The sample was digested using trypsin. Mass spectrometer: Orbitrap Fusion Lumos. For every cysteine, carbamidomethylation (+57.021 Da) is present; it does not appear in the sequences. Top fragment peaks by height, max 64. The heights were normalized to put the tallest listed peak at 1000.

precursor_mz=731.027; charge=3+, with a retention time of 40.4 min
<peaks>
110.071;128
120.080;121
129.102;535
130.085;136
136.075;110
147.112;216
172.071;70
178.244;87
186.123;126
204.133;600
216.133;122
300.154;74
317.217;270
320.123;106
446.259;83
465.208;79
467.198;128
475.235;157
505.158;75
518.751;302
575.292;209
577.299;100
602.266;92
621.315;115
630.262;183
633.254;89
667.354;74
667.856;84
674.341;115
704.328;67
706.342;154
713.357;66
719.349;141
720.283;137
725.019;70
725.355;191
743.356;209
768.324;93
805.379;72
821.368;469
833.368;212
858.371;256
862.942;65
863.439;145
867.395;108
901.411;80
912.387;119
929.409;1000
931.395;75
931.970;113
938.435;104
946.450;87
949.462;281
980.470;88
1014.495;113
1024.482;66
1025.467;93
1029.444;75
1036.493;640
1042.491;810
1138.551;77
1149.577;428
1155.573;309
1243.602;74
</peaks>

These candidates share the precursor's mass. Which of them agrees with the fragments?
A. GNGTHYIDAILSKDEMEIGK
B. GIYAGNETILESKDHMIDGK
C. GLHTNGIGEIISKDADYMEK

Answer: A
Matching b and y ions: 23 for A, 2 for B and 1 for C.

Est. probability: 0.99
Ions assigned: 147.11 [y1 +K], 204.13 [y2 +G], 317.22 [y3 +I], 446.26 [y4 +E], 577.30 [y5 +M], 706.34 [y6 +E], 821.37 [y7 +D], 949.46 [y8 +K], 475.24 [y8^2], 1036.49 [y9 +S], 518.75 [y9^2], 1149.58 [y10 +L], 575.29 [y10^2], 667.35 [y12^2 +AI], 862.94 [y15^2 +YID], 172.07 [b2 +GN], 467.20 [b5 +GTH], 630.26 [b6 +Y], 858.37 [b8 +ID], 929.41 [b9 +A], 465.21 [b9^2], 1042.49 [b10 +I], 1155.57 [b11 +L], 129.10 [y1-18], 130.09 [y1-17], 186.12 [y2-18], 912.39 [b9-17], 1024.48 [b10-18], 1025.47 [b10-17], 1138.55 [b11-17], 602.27 [a6], 901.41 [a9], 1014.50 [a10], 725.02 [precursor-18^3], 725.36 [precursor-17^3], 216.13 [SK internal], 300.15 [IDA internal], 505.16 [DEME internal], 110.07 [imm H], 136.08 [imm Y], 667.86 [y12^2 M+1]